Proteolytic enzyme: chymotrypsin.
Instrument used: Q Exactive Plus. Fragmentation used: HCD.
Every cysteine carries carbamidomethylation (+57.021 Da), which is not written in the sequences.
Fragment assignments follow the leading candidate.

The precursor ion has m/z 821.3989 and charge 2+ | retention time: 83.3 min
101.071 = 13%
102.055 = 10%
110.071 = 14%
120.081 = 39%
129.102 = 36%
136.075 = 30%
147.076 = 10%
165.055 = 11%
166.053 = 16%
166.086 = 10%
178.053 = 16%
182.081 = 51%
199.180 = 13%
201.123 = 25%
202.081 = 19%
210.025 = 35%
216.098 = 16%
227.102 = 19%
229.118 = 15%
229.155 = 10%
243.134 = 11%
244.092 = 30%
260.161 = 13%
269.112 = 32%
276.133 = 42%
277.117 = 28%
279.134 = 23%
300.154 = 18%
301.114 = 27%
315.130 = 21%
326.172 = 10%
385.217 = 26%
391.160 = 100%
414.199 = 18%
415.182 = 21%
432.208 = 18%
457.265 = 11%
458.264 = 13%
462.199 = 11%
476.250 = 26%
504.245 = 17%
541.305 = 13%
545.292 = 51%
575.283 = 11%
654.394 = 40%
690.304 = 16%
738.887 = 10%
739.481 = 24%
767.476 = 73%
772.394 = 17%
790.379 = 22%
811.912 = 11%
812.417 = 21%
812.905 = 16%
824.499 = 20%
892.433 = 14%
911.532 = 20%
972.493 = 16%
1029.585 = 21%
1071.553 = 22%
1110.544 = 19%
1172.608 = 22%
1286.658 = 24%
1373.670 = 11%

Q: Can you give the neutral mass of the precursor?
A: 1640.783 Da. Working: subtract the proton mass 1.00728 from the m/z, then multiply by 2.

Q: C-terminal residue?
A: Residue: tyrosine (Y).

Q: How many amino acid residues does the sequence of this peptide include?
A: A total of 15 residues.

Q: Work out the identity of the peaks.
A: {"767.48": "b7", "182.08": "y1", "654.39": "b6", "269.11": "y2", "136.08": "Y immonium", "385.22": "b3", "201.12": "a2", "1286.66": "b12", "739.48": "a7", "1071.55": "b10", "1172.61": "b11", "911.53": "b9", "824.50": "b8", "229.12": "b2", "541.31": "b5", "1373.67": "b13"}

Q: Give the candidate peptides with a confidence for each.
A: DIRVGLIGSCTNSSY
Probability: 99%